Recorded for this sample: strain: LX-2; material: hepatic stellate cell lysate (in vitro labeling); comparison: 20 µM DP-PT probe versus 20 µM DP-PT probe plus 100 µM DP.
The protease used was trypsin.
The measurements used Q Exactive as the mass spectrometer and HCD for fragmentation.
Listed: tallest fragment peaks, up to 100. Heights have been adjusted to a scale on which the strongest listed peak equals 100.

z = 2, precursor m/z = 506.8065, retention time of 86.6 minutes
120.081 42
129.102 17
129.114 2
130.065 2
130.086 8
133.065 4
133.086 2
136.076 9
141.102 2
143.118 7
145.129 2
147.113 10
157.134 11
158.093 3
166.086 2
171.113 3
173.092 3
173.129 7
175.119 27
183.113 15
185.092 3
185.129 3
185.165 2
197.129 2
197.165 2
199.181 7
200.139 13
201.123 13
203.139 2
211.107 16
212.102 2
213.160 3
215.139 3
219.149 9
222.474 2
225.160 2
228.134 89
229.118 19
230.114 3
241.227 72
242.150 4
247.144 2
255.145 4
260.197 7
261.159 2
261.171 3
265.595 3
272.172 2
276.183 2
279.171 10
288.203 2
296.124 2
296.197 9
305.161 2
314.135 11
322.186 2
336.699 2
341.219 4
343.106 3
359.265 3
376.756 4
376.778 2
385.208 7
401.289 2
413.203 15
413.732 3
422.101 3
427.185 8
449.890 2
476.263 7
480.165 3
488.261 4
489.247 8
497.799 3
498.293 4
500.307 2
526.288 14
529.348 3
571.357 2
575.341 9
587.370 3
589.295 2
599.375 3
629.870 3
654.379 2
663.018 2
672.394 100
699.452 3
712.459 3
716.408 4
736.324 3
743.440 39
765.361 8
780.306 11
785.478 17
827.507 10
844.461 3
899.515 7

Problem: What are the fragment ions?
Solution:
y1 +K 147.11
y2 +L 260.20
y3 +V 359.27
y5 +TD 575.34
y6 +P 672.39
y6^2 336.70
y7 +I 785.48
y8 +N 899.52
b2 +LN 228.13
b3 +I 341.22
y1-18 129.10
y1-17 130.09
y5-18^2 279.17
y6-18 654.38
b2-17 211.11
a2 200.14
parent-18^2 497.80
parent-17^2 498.29
int PTD-18 296.12
int PTD 314.14
int PTDV 413.20
int PTDVL 526.29

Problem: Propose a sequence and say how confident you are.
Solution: LNIPTDVLK (very strong)

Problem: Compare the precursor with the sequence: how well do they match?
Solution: Compared with the calculated m/z (506.8055), the error amounts to +2.0 ppm.

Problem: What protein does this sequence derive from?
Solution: Endoplasmic reticulum aminopeptidase 2 (ERAP2, Q6P179), residues 784 to 792.

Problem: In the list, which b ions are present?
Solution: b2 and b3.

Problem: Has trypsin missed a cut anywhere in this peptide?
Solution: Count: 0.